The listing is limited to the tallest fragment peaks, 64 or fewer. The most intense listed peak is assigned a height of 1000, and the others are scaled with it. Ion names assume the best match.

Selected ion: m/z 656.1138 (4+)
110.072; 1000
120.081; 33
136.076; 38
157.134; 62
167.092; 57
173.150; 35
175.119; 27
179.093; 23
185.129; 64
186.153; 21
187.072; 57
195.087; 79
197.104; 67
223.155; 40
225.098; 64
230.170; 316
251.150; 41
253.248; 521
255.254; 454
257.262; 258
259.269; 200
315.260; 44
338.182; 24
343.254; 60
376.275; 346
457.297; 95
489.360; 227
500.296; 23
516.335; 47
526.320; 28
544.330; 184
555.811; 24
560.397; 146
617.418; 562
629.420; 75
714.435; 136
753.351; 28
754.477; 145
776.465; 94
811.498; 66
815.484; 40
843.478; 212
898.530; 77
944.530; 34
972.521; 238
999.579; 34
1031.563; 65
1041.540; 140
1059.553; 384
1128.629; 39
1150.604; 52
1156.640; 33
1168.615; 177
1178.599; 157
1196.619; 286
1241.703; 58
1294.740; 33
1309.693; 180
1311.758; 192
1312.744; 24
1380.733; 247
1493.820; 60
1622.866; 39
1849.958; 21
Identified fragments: 376.275 y1, 489.360 y2, 560.397 y3, 617.418 y4, 754.477 y5, 811.498 y6, 898.530 y7, 999.579 y8, 500.296 y8++, 1128.629 y9, 1241.703 y10, 1312.744 y11, 343.254 b1, 457.297 b2, 544.330 b3, 714.435 b5, 843.478 b6, 972.521 b7, 1059.553 b8, 1196.619 b9, 1309.693 b10, 1380.733 b11, 1493.820 b12, 1622.866 b13, 555.811 y9-H2O++, 1294.740 y11-H2O, 526.320 b3-H2O, 1041.540 b8-H2O, 1178.599 b9-H2O, 1849.958 b16-H2O, 315.260 a1, 516.335 a3, 815.484 a6, 944.530 a7, 1031.563 a8, 1168.615 a9, 157.134 int LA-CO, 167.092 int GH-CO, 185.129 int LA, 187.072 int GE, 195.087 int GH, 197.104 int SH-CO, 223.155 int HL-CO, 225.098 int SH, 251.150 int HL, 338.182 int SHL, 110.072 Imm-H, 230.170 intact tag
Shortlist:
- (+229.16)-LNSIGEESHLAIETSGHGALK(+229.16) (99%)
PTMs: a TMT 6/10/11-plex tag on the N-terminus and a TMT 6/10/11-plex tag on K21
Chemical formula: C108[13C]8H191N29[15N]2O37
Explained intensity: 76%
Cleavages seen: 19 of 20
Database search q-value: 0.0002
Protein match: phosphoglucomutase (alpha-D-glucose-1,6-bisphosphate-dependent) (KIW84_064953, A0A9D5A9R0)
Measured neutral mass: 2620.426 Da

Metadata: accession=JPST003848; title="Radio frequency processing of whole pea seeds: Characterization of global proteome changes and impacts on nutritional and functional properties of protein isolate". Sample from Lathyrus oleraceus subsp. oleraceus. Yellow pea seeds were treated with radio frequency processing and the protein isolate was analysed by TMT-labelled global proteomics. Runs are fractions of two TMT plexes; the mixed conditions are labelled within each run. Conditions of this sample: material: seed protein isolate. Digestion: trypsin. Note that the instrument was Q Exactive.